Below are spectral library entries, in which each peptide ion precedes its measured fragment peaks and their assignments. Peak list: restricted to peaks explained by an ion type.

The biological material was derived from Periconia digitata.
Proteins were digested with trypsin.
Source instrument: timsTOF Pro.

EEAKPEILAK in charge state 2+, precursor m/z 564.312
1127.622	100 [precursor]
670.407	48 [y6]
869.537	16 [y8]
798.500	10 [y7]
910.487	8 [b8]
892.472	6 [b8-H2O]
779.388	6 [b7-H2O]
981.515	4 [b9]
652.398	4 [y6-H2O]
797.397	4 [b7]
963.505	2 [b9-H2O]
331.228	2 [y3]
Certainty: very high

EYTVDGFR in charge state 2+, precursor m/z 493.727
694.345	100 [y6]
593.299	55 [y5]
379.206	31 [y3]
857.412	12 [y7]
429.207	9 [y7^2+]
265.117	6 [a2]
376.148	5 [b3-H2O]
477.210	5 [y4-NH3]
839.398	3 [y7-H2O]
676.339	3 [y6-H2O]
293.109	2 [b2]
575.287	2 [y5-H2O]
420.205	2 [y7-H2O^2+]
275.099	2 [b2-H2O]
484.718	1 [precursor-H2O^2+]
Certainty: very high

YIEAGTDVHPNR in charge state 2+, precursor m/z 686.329
1371.653	100 [precursor]
1095.512	27 [y10]
966.470	19 [y9]
895.419	12 [y8]
986.456	10 [b9]
622.336	9 [y5]
1208.578	6 [y11]
277.156	5 [b2]
838.407	4 [y7]
249.155	4 [a2]
386.209	4 [y3]
1077.500	4 [y10-H2O]
523.277	4 [y4]
483.744	3 [y9^2+]
406.195	3 [b3]
750.313	3 [b7]
720.351	2 [y6-NH3]
448.218	1 [y8^2+]
548.253	1 [y10^2+]
Certainty: very high